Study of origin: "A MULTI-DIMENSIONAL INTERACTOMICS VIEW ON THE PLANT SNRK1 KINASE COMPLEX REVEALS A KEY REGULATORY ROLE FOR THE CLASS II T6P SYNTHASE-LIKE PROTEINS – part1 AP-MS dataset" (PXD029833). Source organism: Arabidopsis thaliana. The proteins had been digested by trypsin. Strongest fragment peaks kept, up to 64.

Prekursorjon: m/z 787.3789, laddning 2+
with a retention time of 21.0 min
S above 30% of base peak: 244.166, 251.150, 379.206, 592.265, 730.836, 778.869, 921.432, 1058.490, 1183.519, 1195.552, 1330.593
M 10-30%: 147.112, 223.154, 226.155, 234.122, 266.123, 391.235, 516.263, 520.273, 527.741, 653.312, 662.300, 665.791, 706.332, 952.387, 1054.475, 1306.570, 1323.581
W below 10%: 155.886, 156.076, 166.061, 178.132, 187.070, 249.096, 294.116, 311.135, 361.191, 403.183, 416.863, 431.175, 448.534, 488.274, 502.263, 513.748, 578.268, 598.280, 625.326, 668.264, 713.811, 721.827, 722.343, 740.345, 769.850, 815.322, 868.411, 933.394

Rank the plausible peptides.
LHQHHSQGEEFPK
Reliability: 99%

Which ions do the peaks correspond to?
244.166 = y(2), 1330.593 = b(11), 251.150 = b(2), 1195.552 = y(10), 1058.490 = y(9), 1183.519 = b(10), 379.206 = b(3), 921.432 = y(8), 592.265 = b(10)²⁺, 730.836 = y(12)²⁺, 778.869 = precursor-NH3²⁺, 653.312 = y(11)-H2O²⁺, 391.235 = y(3), 226.155 = y(2)-H2O, 665.791 = b(11)²⁺, 1054.475 = b(9), 527.741 = b(9)²⁺, 520.273 = y(4), 1306.570 = y(11)-NH3, 706.332 = y(6), 516.263 = b(4), 662.300 = y(11)²⁺, 266.123 = int(HQ), 147.112 = y(1), 223.154 = a(2), 488.274 = a(4), 598.280 = y(10)²⁺, 722.343 = b(6)-H2O, 868.411 = b(7), 740.345 = b(6), 721.827 = y(12)-H2O²⁺, 502.263 = y(4)-H2O, 361.191 = b(3)-H2O, 403.183 = int(HQH), 187.070 = int(GE)

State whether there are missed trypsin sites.
None.

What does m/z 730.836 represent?
The ion observed at m/z 730.836 is y(12)²⁺. It represents the last 12 residues (HQHHSQGEEFPK), charge 2+.

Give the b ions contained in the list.
b2, b3, b4, b6, b7, b9, b10 and b11.